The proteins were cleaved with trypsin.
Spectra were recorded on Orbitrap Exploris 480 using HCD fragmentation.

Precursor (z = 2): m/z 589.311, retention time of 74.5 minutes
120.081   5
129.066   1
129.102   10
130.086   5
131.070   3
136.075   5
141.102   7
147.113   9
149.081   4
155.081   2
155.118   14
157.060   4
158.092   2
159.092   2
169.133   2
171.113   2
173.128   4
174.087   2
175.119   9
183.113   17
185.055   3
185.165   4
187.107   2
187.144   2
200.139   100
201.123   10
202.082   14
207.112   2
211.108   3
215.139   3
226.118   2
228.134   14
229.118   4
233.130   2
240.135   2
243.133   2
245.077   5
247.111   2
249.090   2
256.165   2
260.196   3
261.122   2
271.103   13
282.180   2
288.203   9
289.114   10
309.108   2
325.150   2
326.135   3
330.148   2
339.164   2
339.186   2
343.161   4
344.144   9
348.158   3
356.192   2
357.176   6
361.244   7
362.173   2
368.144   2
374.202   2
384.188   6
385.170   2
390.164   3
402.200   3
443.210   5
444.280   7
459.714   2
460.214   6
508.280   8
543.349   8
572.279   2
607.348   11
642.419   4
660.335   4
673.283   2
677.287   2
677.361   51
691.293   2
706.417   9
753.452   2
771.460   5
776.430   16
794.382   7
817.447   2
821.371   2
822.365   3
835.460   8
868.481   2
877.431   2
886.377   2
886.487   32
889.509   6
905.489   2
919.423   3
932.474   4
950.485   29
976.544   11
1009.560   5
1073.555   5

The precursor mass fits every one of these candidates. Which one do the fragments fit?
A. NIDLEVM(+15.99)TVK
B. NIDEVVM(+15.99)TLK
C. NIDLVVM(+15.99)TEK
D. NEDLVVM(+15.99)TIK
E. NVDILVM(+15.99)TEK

Best fit: B

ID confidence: firm
Identified fragments: y1-H2O 129.102; y1-NH3 130.086; y1 147.113; a2 200.139; b2-NH3 211.108; b2 228.134; y2 260.196; b3-H2O 325.150; b3-NH3 326.135; internal VM(+15.99)T-H2O 330.148; b3 343.161; internal DEV 344.144; internal VM(+15.99)T 348.158; y3 361.244; internal M(+15.99)TL 362.173; internal DEVV 443.210; y4-CH4SO 444.280; y4 508.280; y5-CH4SO 543.349; y5 607.348; y6-CH4SO 642.419; y6 706.417; y7-CH4SO 771.460; y7-H2O 817.447; y7 835.460; y8-CH4SO 886.487; y8-H2O 932.474; y8 950.485